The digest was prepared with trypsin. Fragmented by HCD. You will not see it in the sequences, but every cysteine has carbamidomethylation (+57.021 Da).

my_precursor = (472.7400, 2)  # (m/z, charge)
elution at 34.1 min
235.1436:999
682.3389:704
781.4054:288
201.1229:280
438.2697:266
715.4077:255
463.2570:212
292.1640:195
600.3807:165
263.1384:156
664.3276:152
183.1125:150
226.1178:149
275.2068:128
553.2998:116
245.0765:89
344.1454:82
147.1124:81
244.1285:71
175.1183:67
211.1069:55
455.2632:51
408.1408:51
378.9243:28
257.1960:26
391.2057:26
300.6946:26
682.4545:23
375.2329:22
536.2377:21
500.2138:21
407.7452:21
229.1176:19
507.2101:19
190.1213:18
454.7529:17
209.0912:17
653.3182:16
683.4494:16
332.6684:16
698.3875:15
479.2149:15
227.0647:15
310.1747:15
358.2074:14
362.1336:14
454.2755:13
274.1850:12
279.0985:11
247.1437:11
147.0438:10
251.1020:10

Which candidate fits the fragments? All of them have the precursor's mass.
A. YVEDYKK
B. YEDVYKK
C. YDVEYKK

Final answer: A, YVEDYKK. Matching the b and y ions to the spectrum gives 9 for A, 7 for B and 7 for C.

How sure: very strong
Ions assigned:
y1	147.11
y2	275.21
y3	438.27
y4	553.30
y5	682.34
y6	781.41
y6(2+)	391.21
b2	263.14
b4	507.21
y2-H2O	257.20
y5-H2O	664.33
y5-H2O(2+)	332.67
a2	235.14
a4	479.21
ED-H2O internal	227.06
ED internal	245.08
DY-CO internal	251.10
DY internal	279.10
YK internal	292.16
EDY internal	408.14
EDYK internal	536.24
Probable second peptide in the scan: EVDKPTVR (2+), giving y1 175.12, b2 229.12, y2 274.19, b3 344.15, y3 375.23, y5 600.38, y6 715.41